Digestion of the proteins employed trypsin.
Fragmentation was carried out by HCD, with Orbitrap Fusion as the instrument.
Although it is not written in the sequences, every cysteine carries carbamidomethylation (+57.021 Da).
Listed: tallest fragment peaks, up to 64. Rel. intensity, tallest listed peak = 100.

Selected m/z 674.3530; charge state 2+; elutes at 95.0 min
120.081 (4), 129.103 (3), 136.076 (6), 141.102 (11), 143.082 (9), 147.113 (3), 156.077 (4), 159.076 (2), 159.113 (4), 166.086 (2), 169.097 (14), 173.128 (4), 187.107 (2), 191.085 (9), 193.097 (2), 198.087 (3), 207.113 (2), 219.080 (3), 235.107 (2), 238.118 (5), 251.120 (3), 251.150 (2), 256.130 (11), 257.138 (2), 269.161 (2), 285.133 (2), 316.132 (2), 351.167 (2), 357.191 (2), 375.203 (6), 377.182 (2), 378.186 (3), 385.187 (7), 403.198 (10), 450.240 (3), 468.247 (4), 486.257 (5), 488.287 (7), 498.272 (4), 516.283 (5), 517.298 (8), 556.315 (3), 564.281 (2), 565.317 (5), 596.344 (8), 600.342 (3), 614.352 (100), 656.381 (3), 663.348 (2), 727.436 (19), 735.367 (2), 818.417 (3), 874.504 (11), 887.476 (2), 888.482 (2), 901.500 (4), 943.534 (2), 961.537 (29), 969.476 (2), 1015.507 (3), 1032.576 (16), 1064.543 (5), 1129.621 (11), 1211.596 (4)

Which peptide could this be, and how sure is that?
SMPASFLPPSSVK, probability 99%

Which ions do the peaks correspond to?
614.352 y6+, 961.537 y9+, 727.436 y7+, 1032.576 y10+, 169.097 int(PA), 1129.621 y11+, 141.102 int(PA-CO), 256.130 int(PAS), 874.504 y8+, 403.198 int(PASF), 191.085 a2+, 517.298 y5+, 596.344 y6-H2O+, 238.118 int(PAS-H2O), 516.283 int(PASFL), 565.317 y11++, 120.081 immonium F, 468.247 int(PPSSV), 159.113 int(SV-CO), 556.315 y11-H2O++, 219.080 b2+, 147.113 y1+, 129.103 y1-H2O+, 235.107 int(SF), 207.113 int(SF-CO), 943.534 y9-H2O+, 187.107 int(SV), 316.132 b3+, 159.076 int(AS)

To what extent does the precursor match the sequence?
The theoretical value, m/z 674.3525, yields a relative error of +0.8 ppm.

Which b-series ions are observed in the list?
b2 and b3.

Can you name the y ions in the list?
y1, y5, y6, y7, y8, y9, y10 and y11.